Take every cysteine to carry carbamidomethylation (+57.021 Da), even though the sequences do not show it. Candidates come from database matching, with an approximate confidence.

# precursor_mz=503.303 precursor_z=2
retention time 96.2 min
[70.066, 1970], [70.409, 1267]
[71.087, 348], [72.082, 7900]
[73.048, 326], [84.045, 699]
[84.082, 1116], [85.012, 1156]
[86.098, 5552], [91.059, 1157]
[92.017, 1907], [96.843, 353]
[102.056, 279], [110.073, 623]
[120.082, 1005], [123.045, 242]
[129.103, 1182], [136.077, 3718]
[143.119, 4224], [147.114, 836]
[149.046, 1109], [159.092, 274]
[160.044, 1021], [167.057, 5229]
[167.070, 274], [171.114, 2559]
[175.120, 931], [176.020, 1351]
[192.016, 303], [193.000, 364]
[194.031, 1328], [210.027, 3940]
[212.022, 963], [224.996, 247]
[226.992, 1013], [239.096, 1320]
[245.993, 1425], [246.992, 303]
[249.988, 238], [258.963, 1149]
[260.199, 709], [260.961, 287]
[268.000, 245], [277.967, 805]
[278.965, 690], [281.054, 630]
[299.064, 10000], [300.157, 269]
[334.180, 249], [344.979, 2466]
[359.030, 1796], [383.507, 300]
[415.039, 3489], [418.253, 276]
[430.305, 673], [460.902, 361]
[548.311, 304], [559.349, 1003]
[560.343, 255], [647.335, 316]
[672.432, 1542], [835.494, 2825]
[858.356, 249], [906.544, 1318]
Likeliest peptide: VAYLEGLLK [near certain, 99%]
Modifications: none | Theoretical neutral mass: 1004.5906 Da | Bond coverage: 7 of 8 | Precursor neutral mass: 1004.591 Da
Fragment assignments:
mz,ion
147.114,y1
260.199,y2
430.305,y4
559.349,y5
672.432,y6
835.494,y7
418.253,y7^2
906.544,y8
171.114,b2
334.180,b3
129.103,y1-18
143.119,a2
300.157,int. LEG
72.082,immonium V
84.045,immonium E-18
84.082,immonium K-17
86.098,immonium L/I
102.056,immonium E
136.077,immonium Y

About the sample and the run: The peptides result from digestion with trypsin. Mass spectrometer: Q Exactive.